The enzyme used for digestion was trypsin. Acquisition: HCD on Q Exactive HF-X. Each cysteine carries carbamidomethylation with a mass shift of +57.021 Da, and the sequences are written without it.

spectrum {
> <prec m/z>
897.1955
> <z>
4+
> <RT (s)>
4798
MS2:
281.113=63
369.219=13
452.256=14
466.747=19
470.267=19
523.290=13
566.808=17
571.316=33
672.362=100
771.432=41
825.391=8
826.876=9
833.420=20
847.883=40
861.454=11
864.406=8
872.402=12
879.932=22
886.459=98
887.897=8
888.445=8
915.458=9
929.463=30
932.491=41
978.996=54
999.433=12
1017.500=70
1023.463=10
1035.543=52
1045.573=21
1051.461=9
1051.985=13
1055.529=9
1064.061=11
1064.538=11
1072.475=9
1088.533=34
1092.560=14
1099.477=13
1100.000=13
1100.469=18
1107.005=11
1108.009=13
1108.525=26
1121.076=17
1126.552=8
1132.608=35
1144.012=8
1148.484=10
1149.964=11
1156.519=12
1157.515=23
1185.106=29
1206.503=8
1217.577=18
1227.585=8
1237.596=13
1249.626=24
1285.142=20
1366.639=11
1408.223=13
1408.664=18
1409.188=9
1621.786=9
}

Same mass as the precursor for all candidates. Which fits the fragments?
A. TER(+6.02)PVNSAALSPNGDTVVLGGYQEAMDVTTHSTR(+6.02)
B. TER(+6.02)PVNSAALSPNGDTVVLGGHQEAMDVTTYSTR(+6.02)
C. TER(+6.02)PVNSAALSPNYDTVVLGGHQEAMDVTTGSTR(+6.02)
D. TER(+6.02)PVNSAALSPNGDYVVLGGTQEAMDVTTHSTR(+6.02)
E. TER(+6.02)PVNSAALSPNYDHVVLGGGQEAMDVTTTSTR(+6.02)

E fits best. Matched b and y ion counts: 10 for A, 10 for B, 12 for C, 10 for D and 29 for E.

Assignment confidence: 99%
Annotated peaks: 369.219 y3, 452.256 y4-H2O, 466.747 b9 2+, 470.267 y4, 523.290 b10 2+, 566.808 b11 2+, 571.316 y5, 672.362 y6, 771.432 y7, 833.420 b24 3+, 861.454 b8, 879.932 b16 2+, 886.459 y8, 915.458 b9-NH3, 929.463 b17 2+, 932.491 b9, 978.996 b18 2+, 1017.500 y9, 1035.543 b19 2+, 1045.573 b10, 1055.529 b20-NH3 2+, 1064.061 b20 2+, 1088.533 y10, 1092.560 b21 2+, 1121.076 b22 2+, 1132.608 b11, 1185.106 b23 2+, 1217.577 y11, 1227.585 y23 2+, 1249.626 b24 2+, 1285.142 b25 2+, 1621.786 b15